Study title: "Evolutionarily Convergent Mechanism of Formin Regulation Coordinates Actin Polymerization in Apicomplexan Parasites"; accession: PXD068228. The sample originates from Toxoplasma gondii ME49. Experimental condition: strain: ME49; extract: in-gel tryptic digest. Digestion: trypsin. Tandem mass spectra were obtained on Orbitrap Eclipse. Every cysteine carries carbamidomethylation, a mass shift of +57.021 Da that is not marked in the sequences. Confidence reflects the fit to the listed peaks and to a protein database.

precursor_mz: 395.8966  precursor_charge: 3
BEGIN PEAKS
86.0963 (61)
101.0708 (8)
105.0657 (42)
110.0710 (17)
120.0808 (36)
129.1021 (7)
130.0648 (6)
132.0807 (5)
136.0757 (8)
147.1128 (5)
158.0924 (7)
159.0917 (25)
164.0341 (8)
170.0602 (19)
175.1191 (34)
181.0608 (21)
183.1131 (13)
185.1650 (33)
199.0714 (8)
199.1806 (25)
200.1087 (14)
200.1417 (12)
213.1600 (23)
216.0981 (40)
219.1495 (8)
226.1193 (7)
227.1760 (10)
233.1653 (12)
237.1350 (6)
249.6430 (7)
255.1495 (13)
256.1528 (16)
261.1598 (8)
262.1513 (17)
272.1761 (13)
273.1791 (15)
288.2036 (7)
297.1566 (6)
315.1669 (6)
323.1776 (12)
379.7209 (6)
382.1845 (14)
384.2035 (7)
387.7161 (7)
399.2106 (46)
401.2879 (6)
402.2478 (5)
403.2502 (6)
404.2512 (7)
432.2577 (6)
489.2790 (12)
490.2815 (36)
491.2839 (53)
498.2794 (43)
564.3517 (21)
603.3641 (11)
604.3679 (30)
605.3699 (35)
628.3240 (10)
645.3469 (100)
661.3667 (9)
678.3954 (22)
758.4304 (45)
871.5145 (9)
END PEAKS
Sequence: SQVLIFVHSR
Est. probability: 0.99
Alternatives: -
PTMs: none | Elemental formula: C54H88N16O14 | Calculated mass: 1184.6666 Da | Error: +1.2 ppm | Intensity explained: 56% | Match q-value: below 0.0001 | Species: Toxoplasma gondii | Observed mass: 1184.668 Da | Stretches of unproven order: S1-Q2
Peak identities: immonium L/I (86.0963) | immonium Q (101.0708) | immonium H (110.0710) | immonium F (120.0808) | y1-17 (158.0924) | y1 (175.1191) | int(VL-28) (185.1650) | b2-17 (199.0714) | int(LI-28) (199.1806) | y3^2 (200.1087) | int(VL) (213.1600) | b2 (216.0981) | int(LI) (227.1760) | int(IF-28) (233.1653) | int(VH) (237.1350) | y4^2 (249.6430) | int(IF) (261.1598) | y2 (262.1513) | b3-18 (297.1566) | b3 (315.1669) | y5^2 (323.1776) | y6^2 (379.7209) | y3-17 (382.1845) | int(FVH) (384.2035) | y3 (399.2106) | y4 (498.2794) | y5-17 (628.3240) | y5 (645.3469) | y6 (758.4304) | y7 (871.5145)